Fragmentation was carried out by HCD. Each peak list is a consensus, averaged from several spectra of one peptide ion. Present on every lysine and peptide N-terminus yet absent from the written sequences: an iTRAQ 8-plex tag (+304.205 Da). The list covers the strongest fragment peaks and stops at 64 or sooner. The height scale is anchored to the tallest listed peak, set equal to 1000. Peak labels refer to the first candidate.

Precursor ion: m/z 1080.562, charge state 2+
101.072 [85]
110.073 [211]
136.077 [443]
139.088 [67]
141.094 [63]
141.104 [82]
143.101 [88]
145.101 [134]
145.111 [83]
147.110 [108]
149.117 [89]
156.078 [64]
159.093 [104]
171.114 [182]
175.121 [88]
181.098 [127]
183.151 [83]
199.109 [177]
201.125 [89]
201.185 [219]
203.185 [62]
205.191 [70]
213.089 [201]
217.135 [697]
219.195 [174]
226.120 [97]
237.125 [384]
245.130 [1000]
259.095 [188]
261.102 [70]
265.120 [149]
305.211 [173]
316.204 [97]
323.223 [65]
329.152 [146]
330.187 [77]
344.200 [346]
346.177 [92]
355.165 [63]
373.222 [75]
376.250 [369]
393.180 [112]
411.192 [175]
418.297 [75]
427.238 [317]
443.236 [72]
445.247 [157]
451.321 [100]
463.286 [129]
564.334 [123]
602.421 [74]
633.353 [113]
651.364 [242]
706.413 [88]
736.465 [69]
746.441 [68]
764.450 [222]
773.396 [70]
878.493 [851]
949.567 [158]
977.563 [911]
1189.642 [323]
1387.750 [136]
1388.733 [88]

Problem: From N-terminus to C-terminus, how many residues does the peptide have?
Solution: The peptide is 17 residues long.

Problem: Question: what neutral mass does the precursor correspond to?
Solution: First m/z − 1.00728, then × 2: 2159.109 Da.

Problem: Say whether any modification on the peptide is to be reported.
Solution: None.

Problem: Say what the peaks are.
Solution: y2 329.152, y6 773.396, b1 376.250, b2 463.286, b3 564.334, b4 651.364, b5 764.450, b6 878.493, b7 977.563, b9 1189.642, b11 1387.750, b4-H2O 633.353, b5-H2O 746.441, a5 736.465, a7 949.567, int PFV 344.200, int TPF 346.177, int PDPT 411.192, int PTPF 443.236, int TPFV 445.247, imm(Y) 136.077, tag ion 305.211, b11 isotope 1388.733

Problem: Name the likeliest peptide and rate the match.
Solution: ASTSINVPDPTPFVTYF
Probability: 0.99

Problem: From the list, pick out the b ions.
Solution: b1, b2, b3, b4, b5, b6, b7, b9 and b11.